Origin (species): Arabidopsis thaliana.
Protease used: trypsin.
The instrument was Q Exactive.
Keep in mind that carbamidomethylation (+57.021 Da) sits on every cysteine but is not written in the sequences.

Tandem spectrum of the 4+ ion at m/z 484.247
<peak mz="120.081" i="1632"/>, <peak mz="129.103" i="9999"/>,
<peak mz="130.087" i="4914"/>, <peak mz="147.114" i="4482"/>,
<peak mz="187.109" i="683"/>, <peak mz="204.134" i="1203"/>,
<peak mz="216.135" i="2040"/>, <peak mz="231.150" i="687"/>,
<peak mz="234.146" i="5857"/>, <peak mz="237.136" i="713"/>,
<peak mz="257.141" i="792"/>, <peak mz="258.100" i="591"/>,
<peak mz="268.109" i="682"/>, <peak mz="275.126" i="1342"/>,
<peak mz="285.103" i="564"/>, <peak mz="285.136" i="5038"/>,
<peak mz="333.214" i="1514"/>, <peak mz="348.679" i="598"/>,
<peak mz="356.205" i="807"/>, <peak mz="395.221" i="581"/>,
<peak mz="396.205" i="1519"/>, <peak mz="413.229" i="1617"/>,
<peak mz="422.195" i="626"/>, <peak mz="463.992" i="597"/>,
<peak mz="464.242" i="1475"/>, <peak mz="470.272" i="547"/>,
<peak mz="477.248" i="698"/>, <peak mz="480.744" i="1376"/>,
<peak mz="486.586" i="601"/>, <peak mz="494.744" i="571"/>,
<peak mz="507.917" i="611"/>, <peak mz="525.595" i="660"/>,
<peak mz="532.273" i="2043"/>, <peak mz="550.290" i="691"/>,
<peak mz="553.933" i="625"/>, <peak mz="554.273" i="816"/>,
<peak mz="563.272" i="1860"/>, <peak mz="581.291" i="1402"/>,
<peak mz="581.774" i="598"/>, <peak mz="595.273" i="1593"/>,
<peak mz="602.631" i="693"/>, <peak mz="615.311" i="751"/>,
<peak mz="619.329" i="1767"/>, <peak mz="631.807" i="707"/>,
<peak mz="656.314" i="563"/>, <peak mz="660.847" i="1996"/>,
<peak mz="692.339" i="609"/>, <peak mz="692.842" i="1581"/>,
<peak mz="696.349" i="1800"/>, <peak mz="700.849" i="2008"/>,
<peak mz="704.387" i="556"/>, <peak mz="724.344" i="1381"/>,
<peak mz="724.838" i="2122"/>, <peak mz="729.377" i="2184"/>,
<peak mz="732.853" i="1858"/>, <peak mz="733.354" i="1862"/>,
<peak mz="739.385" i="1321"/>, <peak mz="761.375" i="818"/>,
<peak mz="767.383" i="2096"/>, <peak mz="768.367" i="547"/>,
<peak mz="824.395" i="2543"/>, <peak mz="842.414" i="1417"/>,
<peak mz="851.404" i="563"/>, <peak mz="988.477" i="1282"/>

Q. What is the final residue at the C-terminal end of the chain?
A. K = lysine.

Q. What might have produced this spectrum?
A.
#1 KFHHM(ox)FTERPHHVSK (99%)

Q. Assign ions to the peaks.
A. 120.081 (Imm-F); 129.103 (y1-H2O); 130.087 (y1-NH3); 147.114 (y1); 216.135 (y2-H2O); 234.146 (y2); 333.214 (y3); 395.221 (b3-H2O); 396.205 (b3-NH3); 413.229 (b3); 422.195 (int. FHH); 470.272 (y4); 507.917 (y12+++); 532.273 (b4-H2O); 550.290 (b4); 602.631 (y14+++); 619.329 (y10++); 660.847 (y11-CH4SO++); 692.842 (y11++); 704.387 (y6); 724.344 (b11-NH3++); 729.377 (y12-CH4SO++); 732.853 (b11++); 733.354 (b11++ isotope); 761.375 (y12++); 842.414 (b13-NH3++)

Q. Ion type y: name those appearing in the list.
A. y1, y2, y3, y4, y6, y10, y11, y12 and y14.

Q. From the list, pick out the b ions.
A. b3, b4 and b11.

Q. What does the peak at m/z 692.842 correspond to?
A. m/z 692.842 is due to y11++, that is, the last 11 residues (MFTERPHHVSK), charge 2+.